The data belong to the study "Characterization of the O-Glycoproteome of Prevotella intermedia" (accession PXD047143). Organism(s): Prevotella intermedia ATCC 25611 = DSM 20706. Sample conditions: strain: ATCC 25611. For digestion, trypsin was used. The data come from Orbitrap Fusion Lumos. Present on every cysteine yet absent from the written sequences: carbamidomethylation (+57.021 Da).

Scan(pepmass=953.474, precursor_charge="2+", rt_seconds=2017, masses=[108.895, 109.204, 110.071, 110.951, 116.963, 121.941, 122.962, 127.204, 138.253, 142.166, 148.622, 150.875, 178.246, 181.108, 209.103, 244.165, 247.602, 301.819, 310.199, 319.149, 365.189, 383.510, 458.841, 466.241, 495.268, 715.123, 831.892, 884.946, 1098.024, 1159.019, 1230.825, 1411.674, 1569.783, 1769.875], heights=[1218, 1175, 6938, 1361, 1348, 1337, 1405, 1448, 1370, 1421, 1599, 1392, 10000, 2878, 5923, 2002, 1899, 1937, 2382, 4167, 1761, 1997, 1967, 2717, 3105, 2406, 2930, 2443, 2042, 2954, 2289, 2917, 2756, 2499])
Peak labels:
110.071: imm(H)
181.108: a2
209.103: b2
244.165: y2
319.149: b3-H2O
466.241: int(TLHN)
495.268: y4
831.892: b14++
884.946: y15++
1411.674: b12
1569.783: y13
Putative peptide: HAQEEDINFLTLHNPK (confidence 90%)
Mods: none
Formula: C84H128N24O27
Calculated mass: 1904.9381 Da
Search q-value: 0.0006